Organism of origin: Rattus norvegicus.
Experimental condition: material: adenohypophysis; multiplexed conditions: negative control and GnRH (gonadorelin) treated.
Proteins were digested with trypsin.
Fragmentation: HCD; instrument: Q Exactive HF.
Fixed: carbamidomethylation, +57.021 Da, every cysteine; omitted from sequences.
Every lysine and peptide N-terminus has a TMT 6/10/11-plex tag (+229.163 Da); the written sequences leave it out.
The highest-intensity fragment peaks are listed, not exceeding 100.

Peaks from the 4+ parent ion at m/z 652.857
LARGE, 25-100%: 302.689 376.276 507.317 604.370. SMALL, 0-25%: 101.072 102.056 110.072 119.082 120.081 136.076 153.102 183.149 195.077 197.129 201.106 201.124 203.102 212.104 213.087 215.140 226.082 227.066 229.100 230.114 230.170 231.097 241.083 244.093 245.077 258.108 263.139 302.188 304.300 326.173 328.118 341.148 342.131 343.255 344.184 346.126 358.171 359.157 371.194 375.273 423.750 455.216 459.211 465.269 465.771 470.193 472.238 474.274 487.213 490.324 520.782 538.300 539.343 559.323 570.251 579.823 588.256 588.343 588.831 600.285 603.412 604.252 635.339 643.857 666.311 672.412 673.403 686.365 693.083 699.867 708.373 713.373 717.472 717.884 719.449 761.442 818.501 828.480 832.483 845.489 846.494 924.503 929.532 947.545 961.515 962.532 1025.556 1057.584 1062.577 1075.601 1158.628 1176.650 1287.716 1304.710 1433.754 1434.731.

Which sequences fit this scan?
LFLNETQTQEITEDIPMK (high)

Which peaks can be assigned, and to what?
376.276 y1 | 507.317 y2 | 604.370 y3 | 302.689 y3^2+ | 832.483 y5 | 961.515 y6 | 1062.577 y7 | 343.255 b1 | 490.324 b2 | 603.412 b3 | 846.494 b5 | 947.545 b6 | 1075.601 b7 | 1176.650 b8 | 1304.710 b9 | 1433.754 b10 | 579.823 y8-17^2+ | 708.373 y10-17^2+ | 828.480 b5-18 | 929.532 b6-18 | 1057.584 b7-18 | 1158.628 b8-18 | 818.501 a5 | 197.129 internal-IT-18 | 201.106 internal-PM-28 | 203.102 internal-ET-28 | 212.104 internal-TQ-18 | 213.087 internal-ET-18 | 215.140 internal-IT | 226.082 internal-NE-18 | 227.066 internal-ED-18 | 229.100 internal-PM | 230.114 internal-TQ | 231.097 internal-ET | 244.093 internal-NE | 245.077 internal-ED | 258.108 internal-QE | 326.173 internal-DIP | 341.148 internal-ETQ-18 | 344.184 internal-EIT | 346.126 internal-TED | 358.171 internal-QTQ | 359.157 internal-ETQ | 371.194 internal-QEI | 455.216 internal-EDIP | 459.211 internal-ITED | 487.213 internal-QTQE | 101.072 Q immonium | 102.056 E immonium | 120.081 F immonium | 230.170 tag ion

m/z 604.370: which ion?
The peak at m/z 604.370 belongs to y3, i.e. the last 3 residues (PMK), charge 1+.

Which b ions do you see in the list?
b1, b2, b3, b5, b6, b7, b8, b9 and b10.

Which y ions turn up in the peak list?
y1, y2, y3, y5, y6 and y7.

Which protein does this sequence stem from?
Isoleucine--tRNA ligase, cytoplasmic (Iars1, F1LS86), residues 1227 to 1244.